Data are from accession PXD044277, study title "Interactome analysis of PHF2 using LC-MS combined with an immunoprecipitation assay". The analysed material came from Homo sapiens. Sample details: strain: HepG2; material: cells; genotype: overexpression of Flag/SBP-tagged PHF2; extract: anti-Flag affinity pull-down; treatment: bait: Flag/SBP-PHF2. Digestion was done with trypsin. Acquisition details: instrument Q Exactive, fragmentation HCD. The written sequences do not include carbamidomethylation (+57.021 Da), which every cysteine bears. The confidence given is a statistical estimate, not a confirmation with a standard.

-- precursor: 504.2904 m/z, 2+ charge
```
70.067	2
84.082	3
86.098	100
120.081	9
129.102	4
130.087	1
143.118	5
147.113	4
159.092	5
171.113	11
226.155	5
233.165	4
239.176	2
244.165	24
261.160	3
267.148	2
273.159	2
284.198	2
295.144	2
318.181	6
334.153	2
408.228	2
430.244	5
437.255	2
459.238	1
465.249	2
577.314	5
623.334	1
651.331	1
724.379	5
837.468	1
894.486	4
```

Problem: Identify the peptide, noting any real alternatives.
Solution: IGLFFWPK
Chance of being right: 0.99
Alternatives: nothing close

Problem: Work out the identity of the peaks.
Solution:
70.067,imm(P)
84.082,imm(K-NH3)
86.098,imm(L/I)
120.081,imm(F)
129.102,y_1-H2O
130.087,y_1-NH3
143.118,a_2
147.113,y_1
159.092,imm(W)
171.113,b_2
226.155,y_2-H2O
233.165,internal LF-CO
244.165,y_2
261.160,internal LF
267.148,internal FF-CO
284.198,b_3
295.144,internal FF
318.181,internal GLF
334.153,internal FW
408.228,internal LFF
430.244,y_3
465.249,internal GLFF
577.314,y_4
724.379,y_5
837.468,y_6
894.486,y_7

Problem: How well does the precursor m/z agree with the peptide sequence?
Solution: Calculated m/z: 504.2893; error: +2.2 ppm.